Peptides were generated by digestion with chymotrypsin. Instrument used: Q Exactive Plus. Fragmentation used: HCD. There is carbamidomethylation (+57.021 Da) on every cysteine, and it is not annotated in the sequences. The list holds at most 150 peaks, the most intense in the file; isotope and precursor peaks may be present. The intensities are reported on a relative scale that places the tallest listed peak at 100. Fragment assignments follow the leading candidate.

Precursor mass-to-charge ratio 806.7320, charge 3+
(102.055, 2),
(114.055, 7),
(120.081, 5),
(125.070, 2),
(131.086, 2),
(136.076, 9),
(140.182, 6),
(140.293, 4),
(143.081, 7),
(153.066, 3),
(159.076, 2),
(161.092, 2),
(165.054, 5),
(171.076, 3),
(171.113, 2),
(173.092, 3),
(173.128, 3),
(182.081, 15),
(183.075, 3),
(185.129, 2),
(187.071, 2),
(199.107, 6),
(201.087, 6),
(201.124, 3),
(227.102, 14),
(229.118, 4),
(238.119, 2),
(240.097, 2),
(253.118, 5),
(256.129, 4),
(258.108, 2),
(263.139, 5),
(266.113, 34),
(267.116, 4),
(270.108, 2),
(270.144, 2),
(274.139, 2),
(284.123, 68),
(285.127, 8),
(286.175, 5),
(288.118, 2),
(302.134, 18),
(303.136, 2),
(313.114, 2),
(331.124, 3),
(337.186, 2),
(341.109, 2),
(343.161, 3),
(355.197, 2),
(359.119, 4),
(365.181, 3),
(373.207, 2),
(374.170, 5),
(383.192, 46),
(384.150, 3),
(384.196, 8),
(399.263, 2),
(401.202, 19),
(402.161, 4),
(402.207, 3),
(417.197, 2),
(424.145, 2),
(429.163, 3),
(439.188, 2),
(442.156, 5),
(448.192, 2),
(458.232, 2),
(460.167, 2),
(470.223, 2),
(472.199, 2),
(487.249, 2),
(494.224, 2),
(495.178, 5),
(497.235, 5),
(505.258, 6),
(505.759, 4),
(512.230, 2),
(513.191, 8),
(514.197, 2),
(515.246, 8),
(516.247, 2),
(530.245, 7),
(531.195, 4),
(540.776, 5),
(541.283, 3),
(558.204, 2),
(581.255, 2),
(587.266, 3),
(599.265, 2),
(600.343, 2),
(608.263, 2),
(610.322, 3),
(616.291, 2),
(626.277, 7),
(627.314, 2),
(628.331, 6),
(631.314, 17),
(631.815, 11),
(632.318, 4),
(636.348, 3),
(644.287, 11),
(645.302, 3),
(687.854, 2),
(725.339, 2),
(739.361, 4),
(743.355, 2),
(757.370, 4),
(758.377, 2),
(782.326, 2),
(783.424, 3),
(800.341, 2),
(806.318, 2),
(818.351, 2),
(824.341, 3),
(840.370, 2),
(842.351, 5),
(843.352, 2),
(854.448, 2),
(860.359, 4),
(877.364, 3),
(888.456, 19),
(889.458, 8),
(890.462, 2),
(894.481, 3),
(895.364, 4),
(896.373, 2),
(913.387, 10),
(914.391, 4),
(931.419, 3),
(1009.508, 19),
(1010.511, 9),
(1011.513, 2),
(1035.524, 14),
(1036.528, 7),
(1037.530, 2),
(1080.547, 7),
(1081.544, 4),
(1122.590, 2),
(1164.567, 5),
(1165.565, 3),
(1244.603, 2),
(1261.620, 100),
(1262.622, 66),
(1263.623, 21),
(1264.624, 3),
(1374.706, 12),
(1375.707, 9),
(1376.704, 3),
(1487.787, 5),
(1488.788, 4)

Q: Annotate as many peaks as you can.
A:
182.081  y1
253.118  y2
888.456  y8
1035.524  y9
1164.567  y10
1261.620  y11
631.314  y11++
1374.706  y12
687.854  y12++
1487.787  y13
114.055  b1
201.087  b2
302.134  b3
401.202  b4
530.245  b5
587.266  b6
644.287  b7
860.359  b9
1244.603  y11-NH3
183.075  b2-H2O
284.123  b3-H2O
383.192  b4-H2O
512.230  b5-H2O
626.277  b7-H2O
842.351  b9-H2O
913.387  b10-H2O
173.092  a2
274.139  a3
373.207  a4
616.291  a7
159.076  int(EG-CO)
173.128  int(TV-CO)
185.129  int(AL)
187.071  int(EG)
199.107  int(PE-CO)
201.124  int(TV)
227.102  int(PE)
229.118  int(VE)
270.108  int(DTA-H2O)
286.175  int(TAL)
288.118  int(DTA)
331.124  int(GGDT)
343.161  int(VEGG)
359.119  int(EGGD)
374.170  int(PEF)
417.197  int(STVE)
636.348  int(PRGPLD)
102.055  immonium E
120.081  immonium F
136.076  immonium Y
285.127  b3-H2O M+1
303.136  b3 M+1
384.196  b4-H2O M+1
402.207  b4 M+1
631.815  y11++ M+1
632.318  y11++ M+2
843.352  b9-H2O M+1
889.458  y8 M+1
890.462  y8 M+2
914.391  b10-H2O M+1
1036.528  y9 M+1
1037.530  y9 M+2
1165.565  y10 M+1
1262.622  y11 M+1
1263.623  y11 M+2
1264.624  y11 M+3
1375.707  y12 M+1
1376.704  y12 M+2
1488.788  y13 M+1

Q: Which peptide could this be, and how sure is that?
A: (+42.01)-ASTVEGGDTALLPEFPRGPLDAY (firm)

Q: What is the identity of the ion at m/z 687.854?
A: The ion y12++ gives the peak at m/z 687.854; it corresponds to the last 12 residues (LPEFPRGPLDAY), charge 2+.

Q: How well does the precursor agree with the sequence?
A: Calculated m/z 806.7323 implies an error of -0.4 ppm.